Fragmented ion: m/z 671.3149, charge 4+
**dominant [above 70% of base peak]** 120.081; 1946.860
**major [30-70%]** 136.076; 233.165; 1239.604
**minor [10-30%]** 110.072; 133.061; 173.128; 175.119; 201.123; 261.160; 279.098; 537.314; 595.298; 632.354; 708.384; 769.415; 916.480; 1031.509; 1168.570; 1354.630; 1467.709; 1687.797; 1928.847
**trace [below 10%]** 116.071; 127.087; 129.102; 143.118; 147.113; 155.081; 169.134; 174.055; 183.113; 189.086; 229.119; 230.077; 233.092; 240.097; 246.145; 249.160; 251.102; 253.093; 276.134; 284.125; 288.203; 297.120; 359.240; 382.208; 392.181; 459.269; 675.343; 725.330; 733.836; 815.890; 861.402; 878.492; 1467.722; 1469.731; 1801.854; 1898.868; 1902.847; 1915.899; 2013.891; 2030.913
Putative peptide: FLYDIDNNGYLDAHDFHC[+57.0215]LALR, 99%
Formula: C121H172N32O36S | Calculated mass: 2681.2333 Da | Mass error: -1.0 ppm | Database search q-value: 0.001 | Observed mass: 2681.230 Da
Labelled peaks:
- y1, 175.12
- y2, 288.20
- y3, 359.24
- y5, 632.35
- y6, 769.42
- y7, 916.48
- y8, 1031.51
- y9, 1168.57
- y10, 1239.60
- y11, 1354.63
- y12, 1467.72
- y13^2, 815.89
- y14, 1687.80
- y15, 1801.85
- y16, 1915.90
- y17, 2030.91
- b2, 261.16
- y16-NH3, 1898.87
- y17-NH3, 2013.89
- a2, 233.17
- internal DI-CO, 201.12
- internal DI, 229.12
- internal DN, 230.08
- internal YD-CO, 251.10
- internal HD, 253.09
- internal YD, 279.10
- internal LYD, 392.18
- imm H, 110.07
- imm F, 120.08
- imm Y, 136.08

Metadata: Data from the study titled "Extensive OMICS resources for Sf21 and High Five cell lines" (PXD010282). Species listed for the study: Spodoptera frugiperda and Trichoplusia ni. Sample conditions: strain: Sf21; material: cells; extract: tryptic peptides, high pH reversed-phase prefractionated; method: MaxQuant Andromeda peak list, HCD FTMS. The digesting enzyme was trypsin. The peak lists were processed by MaxQuant, which moves fragments of known charge to their 1+ m/z.